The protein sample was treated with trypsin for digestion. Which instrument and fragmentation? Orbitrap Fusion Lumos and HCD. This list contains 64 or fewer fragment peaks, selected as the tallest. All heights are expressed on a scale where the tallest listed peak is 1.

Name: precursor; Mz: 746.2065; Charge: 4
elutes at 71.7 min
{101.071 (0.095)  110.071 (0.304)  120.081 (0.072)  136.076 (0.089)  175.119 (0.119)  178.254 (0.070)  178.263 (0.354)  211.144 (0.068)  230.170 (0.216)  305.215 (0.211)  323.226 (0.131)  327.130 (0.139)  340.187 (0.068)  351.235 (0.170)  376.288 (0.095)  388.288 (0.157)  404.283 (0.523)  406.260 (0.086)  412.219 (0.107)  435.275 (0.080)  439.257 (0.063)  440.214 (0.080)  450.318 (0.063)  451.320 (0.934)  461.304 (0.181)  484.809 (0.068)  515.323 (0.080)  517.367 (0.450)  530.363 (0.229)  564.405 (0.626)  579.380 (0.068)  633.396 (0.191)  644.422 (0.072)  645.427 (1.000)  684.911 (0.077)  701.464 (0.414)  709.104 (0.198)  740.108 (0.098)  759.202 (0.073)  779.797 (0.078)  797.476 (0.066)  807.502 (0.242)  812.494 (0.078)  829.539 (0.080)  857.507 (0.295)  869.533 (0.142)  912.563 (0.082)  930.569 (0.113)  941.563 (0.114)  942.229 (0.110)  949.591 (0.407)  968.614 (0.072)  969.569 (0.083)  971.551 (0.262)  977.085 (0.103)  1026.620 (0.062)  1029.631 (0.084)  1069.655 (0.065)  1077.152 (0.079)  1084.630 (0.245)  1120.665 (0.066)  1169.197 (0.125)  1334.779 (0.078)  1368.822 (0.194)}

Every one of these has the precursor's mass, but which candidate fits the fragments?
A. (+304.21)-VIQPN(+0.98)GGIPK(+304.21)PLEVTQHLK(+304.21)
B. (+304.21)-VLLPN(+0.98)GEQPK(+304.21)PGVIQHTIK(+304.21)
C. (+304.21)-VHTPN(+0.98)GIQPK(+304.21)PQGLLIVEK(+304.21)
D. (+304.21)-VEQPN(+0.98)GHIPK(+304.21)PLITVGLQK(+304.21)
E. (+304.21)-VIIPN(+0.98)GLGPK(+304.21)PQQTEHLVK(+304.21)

Option A. b and y ions with a match: 26 for A, 6 for B, 2 for C, 4 for D and 5 for E.

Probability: 98%
Assigned peaks:
mz,ion
451.32,y1
564.41,y2
701.46,y3
351.24,y3(2+)
930.57,y5
1029.63,y6
515.32,y6(2+)
1368.82,y9
684.91,y9(2+)
949.59,y11(2+)
633.40,y11(3+)
709.10,y14(3+)
1120.67,y15(2+)
1169.20,y16(2+)
779.80,y16(3+)
404.28,b1
517.37,b2
645.43,b3
857.51,b5
971.55,b7
1084.63,b8
807.50,b10(2+)
912.56,b12(2+)
977.09,b13(2+)
1026.62,b14(2+)
1077.15,b15(2+)
812.49,y4-17
376.29,a1
211.14,internal IP
327.13,internal PN(+0.98)GG
340.19,internal PLE
439.26,internal PLEV
440.21,internal PN(+0.98)GGI
530.36,internal PK(+304.21)
968.61,internal PK(+304.21)PLEV
101.07,imm(Q)
110.07,imm(H)
305.22,cleaved tag